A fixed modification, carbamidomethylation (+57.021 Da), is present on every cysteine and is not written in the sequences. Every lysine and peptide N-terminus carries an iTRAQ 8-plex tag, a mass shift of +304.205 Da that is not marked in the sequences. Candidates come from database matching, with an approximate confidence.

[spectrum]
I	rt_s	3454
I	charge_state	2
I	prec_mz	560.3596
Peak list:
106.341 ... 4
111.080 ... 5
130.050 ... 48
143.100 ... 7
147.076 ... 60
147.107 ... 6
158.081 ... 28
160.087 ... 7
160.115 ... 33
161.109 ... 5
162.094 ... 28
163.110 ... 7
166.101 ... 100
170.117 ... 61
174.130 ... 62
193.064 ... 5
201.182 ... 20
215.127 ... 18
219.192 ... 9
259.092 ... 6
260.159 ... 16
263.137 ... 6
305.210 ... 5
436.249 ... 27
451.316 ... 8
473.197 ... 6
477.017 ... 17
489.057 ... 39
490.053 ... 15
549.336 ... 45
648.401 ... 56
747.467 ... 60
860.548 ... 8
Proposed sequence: MLVVLLQ
Probability: 0.99
Other possibilities: nothing close
Calculated monoisotopic mass: 1118.7040 Da
Precursor error: +0.6 ppm
Matched intensity: 39%
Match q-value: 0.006
Measured neutral mass: 1118.705 Da
Cleavage: one end was not made by the enzyme
Peak assignments: 130.050 y1-NH3+, 147.076 y1+, 260.159 y2+, 305.210 whole tag, 436.249 b1+, 549.336 b2+, 648.401 b3+, 747.467 b4+, 860.548 b5+

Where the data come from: The sample was digested using trypsin. Acquisition was done on Q Exactive.